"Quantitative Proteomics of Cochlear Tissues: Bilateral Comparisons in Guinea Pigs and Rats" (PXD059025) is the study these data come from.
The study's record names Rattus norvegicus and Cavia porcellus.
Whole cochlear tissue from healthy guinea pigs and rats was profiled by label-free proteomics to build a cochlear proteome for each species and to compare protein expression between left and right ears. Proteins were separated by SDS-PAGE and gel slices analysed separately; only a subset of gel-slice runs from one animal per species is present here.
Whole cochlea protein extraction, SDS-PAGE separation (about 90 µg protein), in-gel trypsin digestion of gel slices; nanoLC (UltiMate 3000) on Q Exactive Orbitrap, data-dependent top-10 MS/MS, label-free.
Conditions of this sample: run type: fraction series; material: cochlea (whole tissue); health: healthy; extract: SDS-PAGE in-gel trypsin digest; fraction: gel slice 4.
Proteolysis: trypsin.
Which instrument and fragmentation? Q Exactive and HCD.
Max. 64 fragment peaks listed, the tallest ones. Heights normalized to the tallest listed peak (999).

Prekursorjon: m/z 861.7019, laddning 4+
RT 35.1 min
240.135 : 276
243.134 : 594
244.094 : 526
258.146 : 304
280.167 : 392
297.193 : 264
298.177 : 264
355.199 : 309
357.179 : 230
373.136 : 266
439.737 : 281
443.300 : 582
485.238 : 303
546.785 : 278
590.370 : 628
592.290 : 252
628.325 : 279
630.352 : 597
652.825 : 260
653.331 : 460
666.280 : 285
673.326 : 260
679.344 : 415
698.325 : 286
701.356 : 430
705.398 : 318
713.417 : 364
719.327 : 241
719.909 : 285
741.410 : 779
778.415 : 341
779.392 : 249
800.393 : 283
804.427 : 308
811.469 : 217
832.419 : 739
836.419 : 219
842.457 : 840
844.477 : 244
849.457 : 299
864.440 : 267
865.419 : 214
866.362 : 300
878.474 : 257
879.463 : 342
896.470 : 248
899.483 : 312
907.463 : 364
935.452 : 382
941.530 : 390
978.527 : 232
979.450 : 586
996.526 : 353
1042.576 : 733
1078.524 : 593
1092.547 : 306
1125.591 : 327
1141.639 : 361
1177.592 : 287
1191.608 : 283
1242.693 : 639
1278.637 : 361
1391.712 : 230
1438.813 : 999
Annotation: y4+ 443.300, y5+ +F 590.370, y6+ +D 705.398, y7+ +H 842.457, y8+ +V 941.530, y9+ +T 1042.576, y10+ +V 1141.639, y11+ +T 1242.693, y13+ +PV 1438.813, y13++ 719.909, b2+ +LE 243.134, b3+ +N 357.179, b20-H2O++ 1092.547, int. PVT-H2O 280.167, int. PAK 297.193, int. PVT 298.177, int. ENE 373.136
Shortlist:
#1 LENEETVVLEAHEVQGDIPVTVTVHDFPAKK, 0.90
Mods: none; Chemical formula: C153H243N39O51; Calculated mass: 3442.7620 Da; Mass error: +4.8 ppm; Matched intensity: 34%; Bonds covered: 11 of 30; Species: Cavia porcellus